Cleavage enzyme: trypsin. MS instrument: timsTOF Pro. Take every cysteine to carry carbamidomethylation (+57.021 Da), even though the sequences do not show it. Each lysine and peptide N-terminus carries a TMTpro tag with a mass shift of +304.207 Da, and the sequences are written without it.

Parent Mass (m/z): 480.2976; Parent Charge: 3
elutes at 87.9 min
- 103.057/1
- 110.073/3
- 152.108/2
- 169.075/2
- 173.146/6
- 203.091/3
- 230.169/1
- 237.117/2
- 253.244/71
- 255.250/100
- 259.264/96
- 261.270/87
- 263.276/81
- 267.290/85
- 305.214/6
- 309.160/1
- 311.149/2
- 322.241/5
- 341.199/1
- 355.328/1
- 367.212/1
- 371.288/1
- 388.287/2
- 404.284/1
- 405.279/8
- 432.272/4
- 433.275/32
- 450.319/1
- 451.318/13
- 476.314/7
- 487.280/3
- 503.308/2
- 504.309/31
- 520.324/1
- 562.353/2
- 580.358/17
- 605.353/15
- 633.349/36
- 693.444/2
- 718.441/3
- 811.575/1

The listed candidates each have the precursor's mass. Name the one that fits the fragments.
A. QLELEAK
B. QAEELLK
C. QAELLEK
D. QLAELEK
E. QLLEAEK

Which one? C, QAELLEK. Per candidate, the matched b and y ions number 2 for A, 4 for B, 6 for C, 4 for D and 3 for E.

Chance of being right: 98%
Ions assigned:
633.35  b3
433.28  b1
504.31  b2
580.36  y2
605.35  a3
451.32  y1
405.28  a1
476.31  a2
305.21  cleaved tag
487.28  b2-NH3
562.35  y2-H2O
693.44  y3